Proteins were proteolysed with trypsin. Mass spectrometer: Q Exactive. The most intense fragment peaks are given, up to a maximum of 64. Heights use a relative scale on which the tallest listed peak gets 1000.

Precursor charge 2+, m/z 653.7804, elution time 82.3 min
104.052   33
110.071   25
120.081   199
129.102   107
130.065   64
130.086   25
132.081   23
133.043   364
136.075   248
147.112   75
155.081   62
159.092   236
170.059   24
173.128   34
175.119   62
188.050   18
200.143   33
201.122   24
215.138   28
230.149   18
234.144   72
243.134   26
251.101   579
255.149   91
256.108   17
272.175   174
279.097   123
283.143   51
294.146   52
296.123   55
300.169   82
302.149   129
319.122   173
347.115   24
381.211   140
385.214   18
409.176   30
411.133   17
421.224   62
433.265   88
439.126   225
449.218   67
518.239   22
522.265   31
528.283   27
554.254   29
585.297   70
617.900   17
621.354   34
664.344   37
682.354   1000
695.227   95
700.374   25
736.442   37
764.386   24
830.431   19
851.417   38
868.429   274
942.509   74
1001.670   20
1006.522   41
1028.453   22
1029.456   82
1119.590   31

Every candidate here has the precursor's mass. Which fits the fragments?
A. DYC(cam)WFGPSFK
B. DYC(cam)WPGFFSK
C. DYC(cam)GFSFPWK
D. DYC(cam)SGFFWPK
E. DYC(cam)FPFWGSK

DYC(cam)WPGFFSK, option B. Matches (b and y ions) = 7 for A, 10 for B, 6 for C, 5 for D and 6 for E.

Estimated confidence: confident
Ion assignments:
682.354: y6
251.101: a2
133.043: immonium C(cam)
868.429: y7
136.075: immonium Y
159.092: immonium W
439.126: b3
120.081: immonium F
319.122: C(cam)W-CO internal
381.211: y3
302.149: PGF internal
279.097: b2
129.102: y1-H2O
147.112: y1
234.144: y2
585.297: y5
449.218: PGFF internal
155.081: PG internal
664.344: y6-H2O
528.283: y4
130.086: y1-NH3
347.115: C(cam)W internal
1028.453: y8
411.133: a3